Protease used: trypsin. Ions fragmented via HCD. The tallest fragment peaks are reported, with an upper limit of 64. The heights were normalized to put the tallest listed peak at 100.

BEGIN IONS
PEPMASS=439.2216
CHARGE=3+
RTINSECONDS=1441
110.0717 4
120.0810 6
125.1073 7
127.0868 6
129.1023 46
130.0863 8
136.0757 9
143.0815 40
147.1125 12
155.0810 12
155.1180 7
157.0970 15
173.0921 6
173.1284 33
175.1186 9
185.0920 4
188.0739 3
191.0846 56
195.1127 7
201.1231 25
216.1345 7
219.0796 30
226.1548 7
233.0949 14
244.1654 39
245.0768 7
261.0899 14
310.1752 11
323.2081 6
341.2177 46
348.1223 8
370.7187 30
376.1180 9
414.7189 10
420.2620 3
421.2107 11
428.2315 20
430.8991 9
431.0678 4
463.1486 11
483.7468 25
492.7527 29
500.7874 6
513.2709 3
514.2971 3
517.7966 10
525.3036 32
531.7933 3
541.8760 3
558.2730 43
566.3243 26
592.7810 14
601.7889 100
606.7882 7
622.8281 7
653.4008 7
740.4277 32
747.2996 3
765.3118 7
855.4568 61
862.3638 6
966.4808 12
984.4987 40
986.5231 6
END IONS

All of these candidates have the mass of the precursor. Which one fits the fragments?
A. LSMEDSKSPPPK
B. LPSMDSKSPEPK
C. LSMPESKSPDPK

Candidate A, LSMEDSKSPPPK. Matched b and y ions by option: 14 for A, 3 for B and 7 for C.

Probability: 99%
Marked peaks:
  129.1023 y1-H2O
  130.0863 y1-NH3
  147.1125 y1
  157.0970 internal SP-CO
  173.1284 a2
  185.0920 internal SP
  191.0846 internal SM-CO
  195.1127 internal PP
  201.1231 b2
  216.1345 internal SK
  219.0796 internal SM
  226.1548 y2-H2O
  233.0949 internal ME-CO
  244.1654 y2
  245.0768 internal ED
  261.0899 internal ME
  323.2081 y3-H2O
  341.2177 y3
  348.1223 internal SME
  370.7187 y7^2+
  376.1180 internal MED
  420.2620 y4-H2O
  428.2315 y8^2+
  463.1486 internal SMED
  483.7468 y9-H2O^2+
  492.7527 y9^2+
  525.3036 y5
  558.2730 y10^2+
  592.7810 y11-H2O^2+
  601.7889 y11^2+
  653.4008 y6
  740.4277 y7
  855.4568 y8
  966.4808 y9-H2O
  984.4987 y9